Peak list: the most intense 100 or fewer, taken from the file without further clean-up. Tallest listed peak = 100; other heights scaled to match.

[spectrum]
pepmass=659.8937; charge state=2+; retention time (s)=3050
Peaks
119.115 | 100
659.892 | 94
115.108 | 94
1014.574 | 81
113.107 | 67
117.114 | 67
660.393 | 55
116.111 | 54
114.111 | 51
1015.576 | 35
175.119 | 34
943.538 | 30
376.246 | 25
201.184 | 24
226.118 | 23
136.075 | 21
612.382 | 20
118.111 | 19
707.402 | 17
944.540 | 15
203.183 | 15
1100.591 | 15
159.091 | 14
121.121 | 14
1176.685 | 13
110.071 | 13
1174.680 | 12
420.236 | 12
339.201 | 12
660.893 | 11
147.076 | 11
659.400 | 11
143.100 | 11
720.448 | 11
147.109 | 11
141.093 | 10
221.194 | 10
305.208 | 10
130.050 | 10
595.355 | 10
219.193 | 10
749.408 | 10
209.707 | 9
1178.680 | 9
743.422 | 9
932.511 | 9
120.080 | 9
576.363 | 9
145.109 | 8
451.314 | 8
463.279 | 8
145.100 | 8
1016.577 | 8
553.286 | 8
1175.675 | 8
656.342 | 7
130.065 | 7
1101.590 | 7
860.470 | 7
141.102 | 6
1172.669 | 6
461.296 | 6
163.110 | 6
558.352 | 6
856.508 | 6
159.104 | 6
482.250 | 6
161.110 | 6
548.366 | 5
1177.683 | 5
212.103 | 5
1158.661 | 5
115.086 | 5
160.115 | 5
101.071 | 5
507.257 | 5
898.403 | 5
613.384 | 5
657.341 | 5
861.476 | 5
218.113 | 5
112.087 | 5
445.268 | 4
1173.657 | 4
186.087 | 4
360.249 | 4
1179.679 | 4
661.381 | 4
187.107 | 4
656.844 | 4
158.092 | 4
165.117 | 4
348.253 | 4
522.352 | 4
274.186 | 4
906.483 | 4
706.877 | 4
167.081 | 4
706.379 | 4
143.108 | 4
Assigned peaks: Imm-Q at 101.071; Imm-R-NH3 at 112.087; reporter ion at 113.107; reporter ion at 114.111; reporter ion at 115.108; reporter ion at 116.111; reporter ion at 117.114; reporter ion at 118.111; reporter ion at 119.115; reporter ion at 121.121; y1-NH3 at 158.092; y1 at 175.119; y2 at 274.186; PQI internal at 339.201; a1 at 348.253; b1 at 376.246; y7-NH3^2 at 420.236; b2-H2O at 445.268; b2 at 463.279; a3 at 548.366; b3-H2O at 558.352; b3 at 576.363; y5-NH3 at 595.355; y5 at 612.382; y5 M+1 at 613.384; parent^2 at 659.892; parent^2 M+1 at 660.393; parent^2 M+2 at 660.893; b4 at 707.402; y6 at 743.422; y7 at 856.508; b6 at 932.511; y8 at 943.538; y8 M+1 at 944.540
Matches:
1. [+304.2054]-ASLMPQIVR (confident)
Elemental formula: C51[13C]7H103N16[15N]O15S
Theoretical neutral mass: 1317.7745 Da
Mass error: -1.3 ppm
Explained intensity: 58%

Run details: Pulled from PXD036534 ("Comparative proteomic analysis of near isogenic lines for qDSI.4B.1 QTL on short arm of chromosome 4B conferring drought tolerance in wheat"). In terms of species, the sample is from Triticum aestivum. The sample: strain: near-isogenic line pair qDSI.4B.1-8; material: flag leaf; time: 7 days after anthesis; fraction: 8. The proteins had been digested by trypsin. Recorded on Q Exactive HF.